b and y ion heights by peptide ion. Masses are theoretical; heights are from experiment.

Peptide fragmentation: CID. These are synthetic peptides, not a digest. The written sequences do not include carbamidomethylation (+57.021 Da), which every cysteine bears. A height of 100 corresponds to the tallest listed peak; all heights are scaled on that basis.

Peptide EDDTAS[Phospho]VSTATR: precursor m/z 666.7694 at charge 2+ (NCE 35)
245.077 2 b2
276.167 13 y2
347.204 14 y3
360.104 3 b3
448.251 29 y4
461.151 3 b4
487.221 7 y9^2
532.189 11 b5
535.283 100 y5
544.735 5 y10^2
602.248 6 y11^2
634.352 28 y6
798.255 4 b7
801.350 36 y7
872.387 12 y8
885.287 2 b8
973.435 3 y9
1057.372 2 b10
1088.462 6 y10
1158.420 3 b11

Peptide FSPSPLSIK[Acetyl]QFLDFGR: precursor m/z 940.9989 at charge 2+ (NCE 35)
379.209 8 y3
419.193 1 b4
494.236 7 y4
607.320 4 y5
629.329 2 b6
731.906 12 y12^2
754.388 6 y6
775.422 1 y13^2
823.949 100 y14^2
825.432 15 b14^2
829.445 2 b8
867.465 5 y15^2
882.447 6 y7
999.551 2 b9
1052.552 13 y8
1127.609 3 b10
1165.636 4 y9
1252.668 9 y10
1274.678 1 b11
1387.762 3 b12
1462.805 9 y12
1502.789 4 b13
1549.837 1 y13
1649.857 1 b14

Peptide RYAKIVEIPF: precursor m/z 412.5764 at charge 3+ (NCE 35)
166.086 2 y1
263.139 29 y2
366.232 2 b6^2
376.223 1 y3
391.209 2 b3
430.753 3 b7^2
487.295 100 b8^2
535.821 23 b9^2

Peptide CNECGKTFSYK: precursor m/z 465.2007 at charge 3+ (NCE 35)
147.113 10 y1
275.081 16 b2
310.176 10 y2
323.166 10 y5^2
375.139 3 b6^2
387.213 29 y6^2
397.208 32 y3
404.123 16 b3
415.724 32 y7^2
425.663 6 b7^2
495.739 74 y8^2
542.713 10 b9^2
544.277 32 y4
560.261 100 y9^2
564.154 10 b4
617.282 68 y10^2
621.176 3 b5
624.245 10 b10^2
645.324 48 y5
749.271 3 b6

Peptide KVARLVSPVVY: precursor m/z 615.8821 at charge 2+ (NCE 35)
281.150 4 y2
426.277 2 b8^2
466.782 3 y8^2
475.811 29 b9^2
477.271 5 y4
525.345 100 b10^2
564.303 4 y5
667.461 10 b6
754.493 5 b7
950.615 12 b9
1003.594 2 y9
1049.683 2 b10
1102.662 3 y10

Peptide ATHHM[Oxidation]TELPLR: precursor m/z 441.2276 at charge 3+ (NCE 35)
144.605 2 y2^2
173.092 7 b2
175.119 7 y1
193.132 11 y3^2
249.674 5 y4^2
288.203 7 y2
297.626 9 b5^2
310.151 5 b3
348.150 18 b6^2
364.719 7 y6^2
385.256 95 y3
412.671 100 b7^2
447.210 7 b4
469.213 64 b8^2
498.340 59 y4
506.766 25 y8^2
517.740 5 b9^2
574.282 5 b10^2
575.295 43 y9^2
594.245 5 b5
625.819 7 y10^2
627.382 20 y5
695.293 5 b6
728.430 7 y6
824.336 5 b7

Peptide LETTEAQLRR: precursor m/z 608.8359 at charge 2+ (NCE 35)
175.119 5 y1
243.134 9 b2
322.204 23 y5^2
331.220 1 y2
344.182 3 b3
437.249 5 y7^2
444.304 2 y3
445.229 2 b4
487.773 100 y8^2
521.780 2 b9^2
552.294 8 y9^2
572.363 4 y4
574.272 3 b5
643.400 14 y5
645.309 1 b6
772.442 3 y6
773.368 2 b7
873.490 2 y7
886.452 1 b8
974.538 3 y8
1042.553 27 b9